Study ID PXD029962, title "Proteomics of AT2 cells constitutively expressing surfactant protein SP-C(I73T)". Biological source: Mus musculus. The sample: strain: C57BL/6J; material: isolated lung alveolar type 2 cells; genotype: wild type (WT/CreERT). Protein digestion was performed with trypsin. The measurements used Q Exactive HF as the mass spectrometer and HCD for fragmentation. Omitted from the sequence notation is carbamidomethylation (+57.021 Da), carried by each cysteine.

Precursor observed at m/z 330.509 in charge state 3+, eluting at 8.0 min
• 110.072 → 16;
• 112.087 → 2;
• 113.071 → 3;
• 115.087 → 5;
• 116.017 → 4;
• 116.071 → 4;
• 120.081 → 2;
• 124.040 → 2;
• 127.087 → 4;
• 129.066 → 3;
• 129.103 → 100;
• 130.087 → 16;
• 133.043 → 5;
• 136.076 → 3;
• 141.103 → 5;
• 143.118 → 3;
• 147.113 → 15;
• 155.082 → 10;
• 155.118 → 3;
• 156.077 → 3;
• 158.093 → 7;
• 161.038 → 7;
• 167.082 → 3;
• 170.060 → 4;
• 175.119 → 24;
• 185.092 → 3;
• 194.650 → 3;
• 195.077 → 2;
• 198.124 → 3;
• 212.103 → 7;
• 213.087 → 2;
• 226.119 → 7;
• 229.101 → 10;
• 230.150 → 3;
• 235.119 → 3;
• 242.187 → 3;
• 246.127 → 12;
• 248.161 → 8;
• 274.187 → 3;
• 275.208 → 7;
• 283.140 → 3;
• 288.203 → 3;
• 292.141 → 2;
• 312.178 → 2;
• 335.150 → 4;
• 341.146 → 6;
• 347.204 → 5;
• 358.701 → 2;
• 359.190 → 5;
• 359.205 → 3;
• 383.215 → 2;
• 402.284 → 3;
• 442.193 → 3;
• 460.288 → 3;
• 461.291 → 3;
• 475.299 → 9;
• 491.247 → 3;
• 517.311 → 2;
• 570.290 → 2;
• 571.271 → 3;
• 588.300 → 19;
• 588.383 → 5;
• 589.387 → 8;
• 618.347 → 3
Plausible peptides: {"CIKPNETK": 0.99}
Calculated monoisotopic mass: 988.5012 Da | Bonds covered: 5 of 7 | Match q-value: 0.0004 | Residues the ladder does not order: C1-I2, N5-E6
Assigned peaks:
- 129.103: y1-H2O
- 588.300: y5
- 130.087: y1-NH3
- 147.113: y1
- 246.127: y4++
- 248.161: y2
- 341.146: int PNE
- 133.043: a1
- 359.190: y3-H2O
- 116.071: y2-NH3++
- 230.150: y2-H2O
- 571.271: y5-NH3
- 491.247: y4
- 442.193: int PNET
- 358.701: y6++
- 570.290: y5-H2O